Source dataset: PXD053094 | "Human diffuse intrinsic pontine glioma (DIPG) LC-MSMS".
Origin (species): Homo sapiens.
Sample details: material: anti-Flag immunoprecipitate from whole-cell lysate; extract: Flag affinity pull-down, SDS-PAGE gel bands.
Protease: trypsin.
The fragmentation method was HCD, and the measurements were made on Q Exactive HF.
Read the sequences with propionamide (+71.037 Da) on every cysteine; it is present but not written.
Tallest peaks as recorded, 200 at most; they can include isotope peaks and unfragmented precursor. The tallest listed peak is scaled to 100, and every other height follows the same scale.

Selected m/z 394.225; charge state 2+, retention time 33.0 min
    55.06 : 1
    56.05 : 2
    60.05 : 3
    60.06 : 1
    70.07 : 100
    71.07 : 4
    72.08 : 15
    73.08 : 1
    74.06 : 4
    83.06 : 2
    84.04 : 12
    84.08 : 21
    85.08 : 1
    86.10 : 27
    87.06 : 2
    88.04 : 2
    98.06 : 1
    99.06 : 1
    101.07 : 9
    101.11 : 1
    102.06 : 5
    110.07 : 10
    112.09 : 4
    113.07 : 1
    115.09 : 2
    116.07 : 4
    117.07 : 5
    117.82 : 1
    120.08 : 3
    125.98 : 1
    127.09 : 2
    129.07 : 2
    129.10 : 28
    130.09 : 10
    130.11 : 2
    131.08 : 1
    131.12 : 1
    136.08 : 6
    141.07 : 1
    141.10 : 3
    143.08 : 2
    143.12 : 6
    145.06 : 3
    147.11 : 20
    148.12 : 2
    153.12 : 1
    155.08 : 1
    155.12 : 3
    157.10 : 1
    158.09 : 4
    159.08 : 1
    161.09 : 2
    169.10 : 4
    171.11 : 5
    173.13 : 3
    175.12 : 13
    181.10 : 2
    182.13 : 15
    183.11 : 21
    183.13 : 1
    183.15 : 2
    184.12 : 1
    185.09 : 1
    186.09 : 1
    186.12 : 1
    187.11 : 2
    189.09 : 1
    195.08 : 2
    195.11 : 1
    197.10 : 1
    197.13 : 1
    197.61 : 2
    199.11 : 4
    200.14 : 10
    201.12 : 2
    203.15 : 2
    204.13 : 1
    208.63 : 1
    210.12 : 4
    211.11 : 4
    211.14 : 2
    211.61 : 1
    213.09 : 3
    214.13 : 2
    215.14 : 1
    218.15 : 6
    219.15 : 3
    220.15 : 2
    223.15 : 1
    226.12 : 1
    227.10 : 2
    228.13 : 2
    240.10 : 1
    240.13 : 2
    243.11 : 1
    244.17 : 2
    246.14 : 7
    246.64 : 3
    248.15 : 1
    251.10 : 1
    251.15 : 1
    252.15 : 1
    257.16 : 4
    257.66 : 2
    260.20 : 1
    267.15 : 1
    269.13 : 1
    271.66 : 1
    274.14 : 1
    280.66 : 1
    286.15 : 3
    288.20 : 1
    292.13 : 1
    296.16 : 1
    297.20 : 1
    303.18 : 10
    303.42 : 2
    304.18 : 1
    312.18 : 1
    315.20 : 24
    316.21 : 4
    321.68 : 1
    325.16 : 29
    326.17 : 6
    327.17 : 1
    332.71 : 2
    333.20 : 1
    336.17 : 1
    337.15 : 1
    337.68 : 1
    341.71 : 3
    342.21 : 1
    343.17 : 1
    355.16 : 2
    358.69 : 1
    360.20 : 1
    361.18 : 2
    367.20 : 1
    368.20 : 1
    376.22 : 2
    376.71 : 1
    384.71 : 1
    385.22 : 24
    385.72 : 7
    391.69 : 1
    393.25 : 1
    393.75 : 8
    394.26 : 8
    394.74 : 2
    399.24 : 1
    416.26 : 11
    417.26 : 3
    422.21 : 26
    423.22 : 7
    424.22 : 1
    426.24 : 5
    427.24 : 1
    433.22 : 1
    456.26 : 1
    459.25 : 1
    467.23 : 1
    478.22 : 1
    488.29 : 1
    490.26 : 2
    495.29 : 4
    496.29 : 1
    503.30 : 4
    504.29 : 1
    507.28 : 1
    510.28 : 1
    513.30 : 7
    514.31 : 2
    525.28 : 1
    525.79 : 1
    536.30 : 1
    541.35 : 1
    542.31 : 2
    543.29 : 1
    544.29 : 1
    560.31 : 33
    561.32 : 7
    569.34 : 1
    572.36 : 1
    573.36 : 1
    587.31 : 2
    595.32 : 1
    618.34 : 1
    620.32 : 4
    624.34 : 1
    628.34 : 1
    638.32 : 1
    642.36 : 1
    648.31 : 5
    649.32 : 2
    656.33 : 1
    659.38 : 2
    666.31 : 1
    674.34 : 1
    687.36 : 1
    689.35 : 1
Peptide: QVGSIQR
Probability correct: 99%
Modified residues: none; Formula: C32H58N12O11; Cleavages seen: 6 of 6; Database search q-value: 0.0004; Protein match: NHS-like protein 1 (NHSL1, Q5SYE7); Position in protein: 1405-1411; Neutral mass: 786.435 Da; Residues whose order the peaks leave open: none
Annotation: 175.12: y1, 303.18: y2, 416.26: y3, 252.15: y4 2+, 560.31: y5, 280.66: y5 2+, 659.38: y6, 228.13: b2, 158.09: y1-NH3, 286.15: y2-NH3, 399.24: y3-NH3, 542.31: y5-H2O, 543.29: y5-NH3, 271.66: y5-H2O 2+, 642.36: y6-NH3, 321.68: y6-NH3 2+, 210.12: b2-H2O, 211.11: b2-NH3, 267.15: b3-H2O, 355.16: b4-NH3, 595.32: b6-H2O, 101.07: a1, 200.14: a2, 385.22: precursor-H2O 2+, 60.05: immonium S, 72.08: immonium V, 84.04: immonium Q-NH3, 86.10: immonium L/I, 112.09: immonium R-NH3, 73.08: immonium V iso1, 385.72: precursor-H2O 2+ iso1, 561.32: y5 iso1